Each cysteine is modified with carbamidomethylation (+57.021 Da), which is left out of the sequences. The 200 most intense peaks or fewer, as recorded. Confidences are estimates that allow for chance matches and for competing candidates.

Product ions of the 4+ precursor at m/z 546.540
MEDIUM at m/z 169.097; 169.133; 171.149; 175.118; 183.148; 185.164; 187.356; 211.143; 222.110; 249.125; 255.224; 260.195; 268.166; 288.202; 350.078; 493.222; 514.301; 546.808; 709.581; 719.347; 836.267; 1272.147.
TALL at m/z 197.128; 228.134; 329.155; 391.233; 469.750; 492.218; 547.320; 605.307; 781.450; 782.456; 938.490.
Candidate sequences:
- RGDYLGGTVQVVPHVTDEIK, 90%
Molecular formula: C96H155N27O31
Share of listed intensity explained: 36%
Bonds covered: 6 of 19
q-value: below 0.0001
Taxon: Nitrospira moscoviensis
Neutral mass: 2182.131 Da
Residues whose order the peaks leave open: R1-D3, T8-V12, P13-E18, I19-K20
Ion assignments: 228.134 (internal LGG) | 260.195 (y2) | 329.155 (b3) | 469.750 (y8^2) | 492.218 (b4) | 493.222 (b4 iso1) | 605.307 (b5) | 719.347 (b7) | 938.490 (y8)

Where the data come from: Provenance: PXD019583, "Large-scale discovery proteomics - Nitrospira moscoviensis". This one is from Nitrospira moscoviensis. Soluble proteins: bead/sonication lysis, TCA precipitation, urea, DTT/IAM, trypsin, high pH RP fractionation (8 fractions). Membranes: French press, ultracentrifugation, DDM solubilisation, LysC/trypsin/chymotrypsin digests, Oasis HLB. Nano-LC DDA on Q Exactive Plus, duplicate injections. Sample conditions: run type: fraction series; strain: M-1; genome: NZ_CP011801.1; material: cells; medium: NOB mineral salts medium with nitrite; setting: membrane bioreactor, steady state; extract: soluble protein fraction, high pH reversed-phase fractionated; fraction: high pH fraction 8. The peptides result from digestion with trypsin.